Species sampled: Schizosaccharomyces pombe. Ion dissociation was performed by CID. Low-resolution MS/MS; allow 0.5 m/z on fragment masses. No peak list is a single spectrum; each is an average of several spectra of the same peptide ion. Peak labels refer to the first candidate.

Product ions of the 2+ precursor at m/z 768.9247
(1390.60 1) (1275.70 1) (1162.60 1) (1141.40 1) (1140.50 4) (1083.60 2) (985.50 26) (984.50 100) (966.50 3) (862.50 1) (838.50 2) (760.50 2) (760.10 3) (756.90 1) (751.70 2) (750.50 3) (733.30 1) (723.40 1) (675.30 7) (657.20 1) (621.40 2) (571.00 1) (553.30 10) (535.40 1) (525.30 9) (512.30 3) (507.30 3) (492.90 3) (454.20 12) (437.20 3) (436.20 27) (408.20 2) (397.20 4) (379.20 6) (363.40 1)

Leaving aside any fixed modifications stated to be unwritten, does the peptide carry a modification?
Yes. Present: cyclisation to pyroglutamate on E1.

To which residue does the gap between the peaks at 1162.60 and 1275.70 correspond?
Delta = 113.10; match: leucine or isoleucine (L/I) (residue mass 113.08).

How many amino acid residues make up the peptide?
The peptide has 14 residues.

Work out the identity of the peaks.
512.30 = y4, 675.30 = y5 +Y, 984.50 = y8 +PIV, 492.90 = y8++, 1140.50 = y10 +GV, 621.40 = y11++ +T, 397.20 = b4, 454.20 = b5 +G, 553.30 = b6 +V, 862.50 = b9 +PIV, 1162.60 = b11 +YH, 1275.70 = b12 +L, 966.50 = y8-H2O, 379.20 = b4-H2O, 436.20 = b5-H2O, 525.30 = a6, 760.10 = prec-H2O++, 985.50 = y8 13C, 1141.40 = y10 13C

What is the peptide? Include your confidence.
* E(-18.01)LATGVPIVYHLDK 0.99

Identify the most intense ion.
m/z 984.50 is identified as y8, representing the last 8 residues (PIVYHLDK), charge 1+.

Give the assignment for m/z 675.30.
m/z 675.30 = y5; the last 5 residues (YHLDK), charge 1+.

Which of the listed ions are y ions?
y4, y5, y8, y10 and y11.